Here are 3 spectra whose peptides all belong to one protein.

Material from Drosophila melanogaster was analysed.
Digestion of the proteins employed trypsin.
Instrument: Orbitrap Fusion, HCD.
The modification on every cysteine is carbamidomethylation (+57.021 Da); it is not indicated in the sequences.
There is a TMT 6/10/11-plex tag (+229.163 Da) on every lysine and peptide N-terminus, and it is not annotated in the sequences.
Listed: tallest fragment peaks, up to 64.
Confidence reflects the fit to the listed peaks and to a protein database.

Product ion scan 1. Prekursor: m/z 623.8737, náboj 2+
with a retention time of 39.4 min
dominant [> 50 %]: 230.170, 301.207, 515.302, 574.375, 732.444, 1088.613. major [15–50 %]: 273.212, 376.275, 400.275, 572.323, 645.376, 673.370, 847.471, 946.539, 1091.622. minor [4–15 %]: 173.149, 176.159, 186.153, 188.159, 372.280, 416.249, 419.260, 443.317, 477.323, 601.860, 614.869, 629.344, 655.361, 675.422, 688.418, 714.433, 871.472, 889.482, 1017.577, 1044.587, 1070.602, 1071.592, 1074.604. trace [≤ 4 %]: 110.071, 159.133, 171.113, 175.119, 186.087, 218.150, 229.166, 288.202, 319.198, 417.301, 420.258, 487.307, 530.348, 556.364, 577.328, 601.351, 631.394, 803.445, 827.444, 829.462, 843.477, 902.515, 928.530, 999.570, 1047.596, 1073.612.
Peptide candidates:
#1 AVDGTPTK | 0.99
Fragment matches: tag ion at 230.170, a1 at 273.212, b1 at 301.207, a2 at 372.280, y1 at 376.275, b2 at 400.275, y2 at 477.323, a3 at 487.307, b3 at 515.302, y3-H2O at 556.364, b4 at 572.323, y3 at 574.375, p-H2O^2 at 614.869, a5 at 645.376, b5-H2O at 655.361, b5 at 673.370, y4 at 675.422, y5-H2O at 714.433, y5 at 732.444, y6-H2O at 829.462, a7 at 843.477, y6 at 847.471, b7 at 871.472, y7-H2O at 928.530, y7 at 946.539

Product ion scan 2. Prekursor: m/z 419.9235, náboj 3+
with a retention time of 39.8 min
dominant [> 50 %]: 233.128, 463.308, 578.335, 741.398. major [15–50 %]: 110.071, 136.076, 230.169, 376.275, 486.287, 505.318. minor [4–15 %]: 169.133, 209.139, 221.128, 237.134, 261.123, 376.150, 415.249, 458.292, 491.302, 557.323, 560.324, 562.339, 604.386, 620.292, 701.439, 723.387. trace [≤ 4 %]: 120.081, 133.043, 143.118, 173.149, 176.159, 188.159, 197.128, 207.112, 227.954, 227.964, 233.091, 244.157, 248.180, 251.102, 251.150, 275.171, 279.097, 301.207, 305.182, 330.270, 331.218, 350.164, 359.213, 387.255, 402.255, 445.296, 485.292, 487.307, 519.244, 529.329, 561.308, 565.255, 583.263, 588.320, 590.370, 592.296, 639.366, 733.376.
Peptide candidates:
#1 ANAAPVEK | 0.99
Fragment matches: tag ion at 230.169, y2-H2O^2 at 244.157, b1 at 301.207, y1 at 376.275, a2 at 387.255, b2 at 415.249, a3 at 458.292, b3 at 486.287, y2-H2O at 487.307, y2 at 505.318, a4 at 529.329, b4 at 557.323, y3 at 604.386, y4 at 701.439

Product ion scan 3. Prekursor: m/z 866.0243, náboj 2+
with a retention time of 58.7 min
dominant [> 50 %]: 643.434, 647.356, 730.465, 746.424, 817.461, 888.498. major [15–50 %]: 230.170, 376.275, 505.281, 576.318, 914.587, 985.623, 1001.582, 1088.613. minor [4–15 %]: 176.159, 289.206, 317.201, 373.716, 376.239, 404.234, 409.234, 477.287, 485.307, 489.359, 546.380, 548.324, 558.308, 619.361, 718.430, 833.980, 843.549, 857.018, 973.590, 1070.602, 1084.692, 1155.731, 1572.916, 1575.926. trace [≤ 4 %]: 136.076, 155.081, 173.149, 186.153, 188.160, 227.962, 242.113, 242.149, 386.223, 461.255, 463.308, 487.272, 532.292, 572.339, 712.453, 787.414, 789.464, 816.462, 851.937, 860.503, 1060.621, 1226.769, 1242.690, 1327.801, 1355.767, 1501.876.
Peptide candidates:
#1 SSTAAVAAISPGIK | 0.99
Fragment matches: int. PG at 155.081, tag ion at 230.170, int. SPG at 242.113, int. AAV at 242.149, a1 at 289.206, b1 at 317.201, a2 at 376.239, y1 at 376.275, b2-H2O at 386.223, b2 at 404.234, a3 at 477.287, b3-H2O at 487.272, y2 at 489.359, b3 at 505.281, y3 at 546.380, a4 at 548.324, b4-H2O at 558.308, b4 at 576.318, a5 at 619.361, y4 at 643.434, b5 at 647.356, y5-H2O at 712.453, a6 at 718.430, y5 at 730.465, b6 at 746.424, a7 at 789.464, b7 at 817.461, y6 at 843.549, p-H2O^2 at 857.018, a8 at 860.503, b8 at 888.498, y7 at 914.587, a9 at 973.590, y8 at 985.623, b9 at 1001.582, a10 at 1060.621, b10-H2O at 1070.602, y9 at 1084.692, b10 at 1088.613, y10 at 1155.731, y11 at 1226.769, b12 at 1242.690, b13 at 1355.767

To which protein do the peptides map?
Chromosomal protein D1 (D1, P22058).

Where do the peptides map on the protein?
SSTAAVAAISPGIK (21-34), ANAAPVEK (226-233), AVDGTPTK (317-324).

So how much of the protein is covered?
Covered: 30 of 355 residues = 8%.